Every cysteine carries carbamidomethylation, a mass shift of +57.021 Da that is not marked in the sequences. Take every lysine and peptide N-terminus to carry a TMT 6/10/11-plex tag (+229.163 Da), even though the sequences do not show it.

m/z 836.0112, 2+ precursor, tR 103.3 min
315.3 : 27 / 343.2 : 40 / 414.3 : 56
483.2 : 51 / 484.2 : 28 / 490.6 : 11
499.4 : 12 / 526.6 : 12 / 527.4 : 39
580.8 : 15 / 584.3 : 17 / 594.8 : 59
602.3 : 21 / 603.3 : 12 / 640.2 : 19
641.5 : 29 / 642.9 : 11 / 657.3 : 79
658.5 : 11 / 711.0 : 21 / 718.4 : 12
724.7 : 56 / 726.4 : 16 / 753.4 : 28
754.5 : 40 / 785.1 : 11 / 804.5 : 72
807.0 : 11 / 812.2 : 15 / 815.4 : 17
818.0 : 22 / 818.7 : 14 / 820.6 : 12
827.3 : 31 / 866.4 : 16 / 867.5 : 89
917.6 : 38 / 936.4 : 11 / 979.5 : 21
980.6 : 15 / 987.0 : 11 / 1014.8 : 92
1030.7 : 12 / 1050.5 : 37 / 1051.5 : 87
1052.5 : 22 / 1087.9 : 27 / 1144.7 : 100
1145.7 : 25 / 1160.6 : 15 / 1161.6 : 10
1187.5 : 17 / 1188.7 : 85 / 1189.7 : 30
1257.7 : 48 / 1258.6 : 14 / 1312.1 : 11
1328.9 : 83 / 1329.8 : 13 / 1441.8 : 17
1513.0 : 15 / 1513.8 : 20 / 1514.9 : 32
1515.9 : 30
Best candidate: IALGGLLFPASNLR [0.99]
Chemical formula: C75[13C]4H132N19[15N]O19
Mass error: -0.2 ppm
Intensity explained: 49%
Cleavages seen: 8 of 13
Marked peaks: y6+ 657.3 | y7+ 804.5 | y8+ 917.6 | y9+ 1030.7 | y11+ 1144.7 | y12+ 1257.7 | y13+ 1328.9 | b1+ 343.2 | b2+ 414.3 | b3+ 527.4 | b4+ 584.3 | b5+ 641.5 | b6+ 754.5 | b7+ 867.5 | b8+ 1014.8 | a1+ 315.3 | a3+ 499.4 | parent-H2O++ 827.3 | y6+ M+1 658.5 | y11+ M+1 1145.7 | y12+ M+1 1258.6 | y13+ M+1 1329.8

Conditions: Sample species: Homo sapiens. Conditions of this sample: material: bronchoalveolar lavage fluid supernatant; mixed groups: active TB pretreatment and end of treatment in one TMT set; extract: albumin and IgG depleted, C18 StageTip fractionated peptides; fraction: fraction 9. Proteins were cut into peptides with trypsin. Fragment spectra were generated by CID and measured on Orbitrap Fusion Lumos. Expect fragment mass errors of up to 0.5 m/z.